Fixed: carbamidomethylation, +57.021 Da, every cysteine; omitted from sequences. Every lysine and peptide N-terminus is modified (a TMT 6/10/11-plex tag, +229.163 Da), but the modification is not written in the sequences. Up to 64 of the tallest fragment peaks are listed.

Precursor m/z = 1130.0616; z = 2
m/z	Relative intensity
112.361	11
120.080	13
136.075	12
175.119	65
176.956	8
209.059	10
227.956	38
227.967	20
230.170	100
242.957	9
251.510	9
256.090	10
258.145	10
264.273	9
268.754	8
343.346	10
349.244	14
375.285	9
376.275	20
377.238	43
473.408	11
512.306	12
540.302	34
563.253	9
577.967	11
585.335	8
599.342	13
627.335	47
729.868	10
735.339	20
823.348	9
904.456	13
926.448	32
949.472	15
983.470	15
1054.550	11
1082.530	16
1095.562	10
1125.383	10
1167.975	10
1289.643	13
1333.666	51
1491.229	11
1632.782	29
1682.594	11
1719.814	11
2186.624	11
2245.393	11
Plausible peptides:
1. FYSPSDGVVELTPSNFDR, probability 0.99
Mods: only the fixed ones | Precursor error: +1.3 ppm | Share of listed intensity explained: 61% | Protein match: Protein disulfide-isomerase A6 homolog (CaBP1, Q9V438) | Location: 20-37 | Organism: Drosophila melanogaster | Stretches of unproven order: P4-D6, V9-E10, L11-T12, P13-D17
Ions assigned:
  175.119 y1
  735.339 y6
  949.472 y8
  1333.666 y12
  1632.782 y15
  1719.814 y16
  377.238 b1
  540.302 b2
  627.335 b3
  926.448 b6
  983.470 b7
  1082.530 b8
  349.244 a1
  512.306 a2
  599.342 a3
  120.080 Imm-F
  136.075 Imm-Y
  230.170 cleaved tag

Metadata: Sample origin: Drosophila melanogaster. The sample: material: embryos; time: 18-24 h after egg laying; extract: anti-HA immunoprecipitation; mixed conditions: BRWD3-HA IP and Oregon-R control IP, 3 replicates each. Proteins were subjected to digestion with trypsin. Spectra were recorded on Orbitrap Fusion using HCD fragmentation.